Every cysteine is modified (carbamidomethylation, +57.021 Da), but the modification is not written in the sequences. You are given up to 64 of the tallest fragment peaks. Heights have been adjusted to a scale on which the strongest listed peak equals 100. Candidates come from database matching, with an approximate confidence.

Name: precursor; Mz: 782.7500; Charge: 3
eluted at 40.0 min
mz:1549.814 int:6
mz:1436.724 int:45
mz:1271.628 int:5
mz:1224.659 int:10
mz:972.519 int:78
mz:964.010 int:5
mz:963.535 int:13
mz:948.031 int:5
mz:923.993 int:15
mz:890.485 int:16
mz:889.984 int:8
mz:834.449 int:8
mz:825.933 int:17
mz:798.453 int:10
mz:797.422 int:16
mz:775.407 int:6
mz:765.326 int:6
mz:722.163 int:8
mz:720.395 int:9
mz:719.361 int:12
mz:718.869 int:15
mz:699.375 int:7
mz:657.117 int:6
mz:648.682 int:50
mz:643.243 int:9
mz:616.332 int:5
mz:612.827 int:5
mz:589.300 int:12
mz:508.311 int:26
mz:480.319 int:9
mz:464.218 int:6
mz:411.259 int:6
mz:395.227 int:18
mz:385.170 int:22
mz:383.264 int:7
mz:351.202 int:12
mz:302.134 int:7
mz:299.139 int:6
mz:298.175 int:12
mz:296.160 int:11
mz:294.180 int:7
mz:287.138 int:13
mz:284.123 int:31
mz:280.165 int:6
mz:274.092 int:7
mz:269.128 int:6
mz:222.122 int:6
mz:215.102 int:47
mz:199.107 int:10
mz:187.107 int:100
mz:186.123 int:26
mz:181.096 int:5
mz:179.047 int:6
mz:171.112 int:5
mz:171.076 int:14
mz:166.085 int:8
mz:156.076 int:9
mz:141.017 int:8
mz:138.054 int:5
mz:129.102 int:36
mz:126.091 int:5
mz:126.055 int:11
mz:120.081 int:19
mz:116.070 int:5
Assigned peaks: immonium F = 120.08; y1 = 166.09; TP-CO internal = 171.11; TP-H2O internal = 181.10; GK internal = 186.12; a2 = 187.11; TP internal = 199.11; b2 = 215.10; PTV-H2O internal = 280.17; b3-H2O = 284.12; y2 = 294.18; TPP internal = 296.16; PTV internal = 298.18; b3 = 302.13; y3 = 351.20; b4-H2O = 385.17; PPTV internal = 395.23; PTVL internal = 411.26; PPTVL internal = 508.31; y10++ = 612.83; y12++ = 718.87; y13++ = 775.41; y16++ = 923.99; y8 = 963.54; y17-NH3++ = 964.01; y17++ = 972.52; y10 = 1224.66; y12 = 1436.72; y13 = 1549.81
Call: DVSTPPTVLPDNFPRYPVGKF
Confidence: very likely, 90%
Modified residues: none; Intensity explained: 61%; Organism: Homo sapiens; Precursor neutral mass: 2345.228 Da

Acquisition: Origin (species): Homo sapiens. Conditions of this sample: material: urine; clinical group: healthy; extract: endogenous peptide fraction (ultrafiltrate); fraction: fraction 6; method: LC-MS/MS, Q Exactive. The spectra were recorded with HCD fragmentation.